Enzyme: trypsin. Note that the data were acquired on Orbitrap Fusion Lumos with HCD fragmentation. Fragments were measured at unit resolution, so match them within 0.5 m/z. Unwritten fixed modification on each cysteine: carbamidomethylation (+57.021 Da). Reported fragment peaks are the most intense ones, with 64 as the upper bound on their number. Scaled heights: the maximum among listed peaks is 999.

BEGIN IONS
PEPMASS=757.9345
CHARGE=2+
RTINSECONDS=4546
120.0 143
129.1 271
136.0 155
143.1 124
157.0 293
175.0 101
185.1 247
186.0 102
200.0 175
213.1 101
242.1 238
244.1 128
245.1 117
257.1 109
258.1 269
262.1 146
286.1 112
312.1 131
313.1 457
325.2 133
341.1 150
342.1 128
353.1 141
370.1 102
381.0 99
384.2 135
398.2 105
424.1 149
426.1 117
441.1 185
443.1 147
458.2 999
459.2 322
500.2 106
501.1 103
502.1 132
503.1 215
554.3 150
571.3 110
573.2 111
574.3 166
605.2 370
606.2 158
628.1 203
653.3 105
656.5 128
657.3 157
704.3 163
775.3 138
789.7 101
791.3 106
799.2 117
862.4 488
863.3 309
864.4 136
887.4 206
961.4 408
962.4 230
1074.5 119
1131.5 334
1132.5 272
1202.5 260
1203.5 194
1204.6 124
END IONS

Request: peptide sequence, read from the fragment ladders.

Given a precursor m/z of 757.9345 and a charge of 2+, the neutral mass equals 1513.854 Da.

The y series is read from the C-terminus and starts from water plus a proton (19.018):
y2 262.1: +243.1 = a gap, perhaps D + K/Q, or E + N, or G + W, or R + S
y4 458.2: +196.1 = a gap, perhaps P + V
y5 605.2: +147.0 = F
y6 704.3: +99.1 = V
y7 775.3: +71.0 = A
y8 862.4: +87.1 = S
y9 961.4: +99.0 = V
y10 1074.5: +113.1 = L/I
y11 1131.5: +57.0 = G
y12 1202.5: +71.0 = A
Difference between MH+ and the last y ion: 312.4 = perhaps R + R

Starting from a proton (1.007), the b series reads from the N-terminus:
b2 185.1: +184.1 = a gap, perhaps A + L/I, or P + S
b3 313.1: +128.0 = K/Q
b4 384.2: +71.1 = A
b5 441.1: +56.9 = G
b6 554.3: +113.2 = L/I
b7 653.3: +99.0 = V

Sequence with mass gaps: <184.1>(K/Q)AGLVSAVF<196.1><243.1>. Leu and Ile weigh the same, so both are written L.

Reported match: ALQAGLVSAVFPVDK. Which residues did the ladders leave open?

Gap 184.1 -> AL (184.121)
Gap 196.1 -> PV (196.121)
Gap 243.1 -> DK (243.122)
The whole peptide comes to 1513.850 Da, against 1513.854 measured.

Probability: 99%
Identified fragments: 458.2 is y4 | 862.4 is y8 | 313.1 is b3 | 961.4 is y9 | 605.2 is y5 | 1131.5 is y11 | 459.2 is y4 M+1 | 863.3 is y8 M+1 | 157.0 is a2 | 1132.5 is y11 M+1 | 129.1 is y1-H2O | 1202.5 is y12 | 185.1 is b2 | 962.4 is y9 M+1 | 1203.5 is y12 M+1 | 441.1 is b5 | 704.3 is y6 | 606.2 is y5 M+1 | 554.3 is b6 | 424.1 is b5-NH3 | 262.1 is y2 | 120.0 is imm F | 775.3 is y7 | 384.2 is b4 | 244.1 is y2-H2O | 1074.5 is y10 | 653.3 is b7